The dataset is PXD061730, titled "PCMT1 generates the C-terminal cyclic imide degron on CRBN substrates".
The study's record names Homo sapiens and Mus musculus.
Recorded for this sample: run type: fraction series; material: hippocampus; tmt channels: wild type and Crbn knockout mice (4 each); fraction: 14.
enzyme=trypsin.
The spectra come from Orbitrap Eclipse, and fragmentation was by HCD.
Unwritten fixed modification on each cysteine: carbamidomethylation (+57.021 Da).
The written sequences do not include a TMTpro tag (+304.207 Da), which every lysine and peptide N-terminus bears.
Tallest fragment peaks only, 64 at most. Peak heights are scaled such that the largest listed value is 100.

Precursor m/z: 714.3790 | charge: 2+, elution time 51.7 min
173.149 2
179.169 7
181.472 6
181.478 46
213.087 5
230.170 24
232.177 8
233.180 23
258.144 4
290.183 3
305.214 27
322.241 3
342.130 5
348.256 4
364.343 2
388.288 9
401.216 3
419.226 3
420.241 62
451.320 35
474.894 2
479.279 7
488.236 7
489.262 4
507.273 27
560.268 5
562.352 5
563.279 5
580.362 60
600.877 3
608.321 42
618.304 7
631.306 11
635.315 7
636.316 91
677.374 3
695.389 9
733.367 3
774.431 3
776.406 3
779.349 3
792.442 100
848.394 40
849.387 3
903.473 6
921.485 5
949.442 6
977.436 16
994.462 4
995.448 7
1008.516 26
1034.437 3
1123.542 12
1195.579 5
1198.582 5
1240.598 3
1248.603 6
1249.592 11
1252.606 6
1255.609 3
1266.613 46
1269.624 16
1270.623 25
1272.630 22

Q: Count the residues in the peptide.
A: A total of 7 residues.

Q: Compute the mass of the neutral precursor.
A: M = (m/z − 1.00728) × 2 = 1426.743 Da.

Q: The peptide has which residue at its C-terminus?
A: K (lysine).

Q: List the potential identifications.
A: {"DSEPDEK": "99%"}

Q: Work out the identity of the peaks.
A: 792.44 -> y4, 636.32 -> b3, 420.24 -> b1, 580.36 -> y2, 608.32 -> a3, 848.39 -> b5, 451.32 -> y1, 507.27 -> b2, 305.21 -> whole tag, 1008.52 -> y6, 977.44 -> b6, 695.39 -> y3, 479.28 -> a2, 618.30 -> b3-H2O, 903.47 -> y5-H2O, 949.44 -> a6, 213.09 -> internal PD, 562.35 -> y2-H2O, 921.49 -> y5, 342.13 -> internal EPD, 489.26 -> b2-H2O, 677.37 -> y3-H2O, 733.37 -> b4, 774.43 -> y4-H2O

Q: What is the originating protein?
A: Zinc finger protein 638 (Znf638, Q61464, Mus musculus), residues 1874 to 1880 (not unique: other genes encoding it, 1).